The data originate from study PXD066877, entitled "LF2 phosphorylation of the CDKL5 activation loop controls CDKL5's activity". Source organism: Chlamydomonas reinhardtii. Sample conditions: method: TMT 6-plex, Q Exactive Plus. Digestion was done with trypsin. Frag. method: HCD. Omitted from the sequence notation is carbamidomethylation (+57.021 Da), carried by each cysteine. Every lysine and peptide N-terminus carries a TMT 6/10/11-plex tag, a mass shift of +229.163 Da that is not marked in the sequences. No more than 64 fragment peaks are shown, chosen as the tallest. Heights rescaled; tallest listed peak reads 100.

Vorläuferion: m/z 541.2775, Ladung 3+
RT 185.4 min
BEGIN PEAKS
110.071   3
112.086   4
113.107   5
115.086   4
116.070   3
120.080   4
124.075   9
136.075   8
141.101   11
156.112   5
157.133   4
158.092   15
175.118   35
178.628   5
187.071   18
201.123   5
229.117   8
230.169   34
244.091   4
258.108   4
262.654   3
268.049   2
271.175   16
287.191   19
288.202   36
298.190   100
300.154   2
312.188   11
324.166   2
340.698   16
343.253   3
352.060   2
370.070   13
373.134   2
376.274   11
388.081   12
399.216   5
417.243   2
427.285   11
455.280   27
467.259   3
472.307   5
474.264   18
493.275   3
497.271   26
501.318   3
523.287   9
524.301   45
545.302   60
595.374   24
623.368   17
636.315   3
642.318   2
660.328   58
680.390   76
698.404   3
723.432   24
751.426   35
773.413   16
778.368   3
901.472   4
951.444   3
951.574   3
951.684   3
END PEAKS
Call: GPAS(ph)VGALDAGELR
ID confidence: almost certain
Modified residues: phosphorylation on S4 | Elemental formula: C63[13C]4H114N18[15N]O25P | Theoretical neutral mass: 1620.8075 Da | Precursor error: +1.9 ppm | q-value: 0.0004 | Source protein: Uncharacterized protein (CHLRE_04g225200v5, A0A2K3DUK2) | Precursor neutral mass: 1620.811 Da | Order not shown by the fragments: P2-A3, S4-V5
Fragment annotation:
BEGIN PEAKS
110.071   3 unassigned
112.086   4 immonium R-NH3
113.107   5 unassigned
115.086   4 unassigned
116.070   3 unassigned
120.080   4 unassigned
124.075   9 unassigned
136.075   8 unassigned
141.101   11 unassigned
156.112   5 unassigned
157.133   4 unassigned
158.092   15 y1-NH3
175.118   35 y1
178.628   5 unassigned
187.071   18 int. DA
201.123   5 int. LD-CO
229.117   8 int. LD
230.169   34 whole tag
244.091   4 int. DAG
258.108   4 int. AGE
262.654   3 unassigned
268.049   2 unassigned
271.175   16 y2-NH3
287.191   19 b1
288.202   36 y2
298.190   100 unassigned
300.154   2 int. ALD
312.188   11 unassigned
324.166   2 unassigned
340.698   16 unassigned
343.253   3 unassigned
352.060   2 unassigned
370.070   13 unassigned
373.134   2 int. DAGE
376.274   11 unassigned
388.081   12 unassigned
399.216   5 unassigned
417.243   2 y3
427.285   11 a3
455.280   27 b3
467.259   3 unassigned
472.307   5 unassigned
474.264   18 y4
493.275   3 unassigned
497.271   26 unassigned
501.318   3 unassigned
523.287   9 unassigned
524.301   45 b4-H3PO4
545.302   60 y5
595.374   24 unassigned
623.368   17 b5-H3PO4
636.315   3 unassigned
642.318   2 y6-H2O
660.328   58 y6
680.390   76 b6-H3PO4
698.404   3 unassigned
723.432   24 unassigned
751.426   35 b7-H3PO4
773.413   16 y7
778.368   3 b6
901.472   4 y9
951.444   3 unassigned
951.574   3 unassigned
951.684   3 unassigned
END PEAKS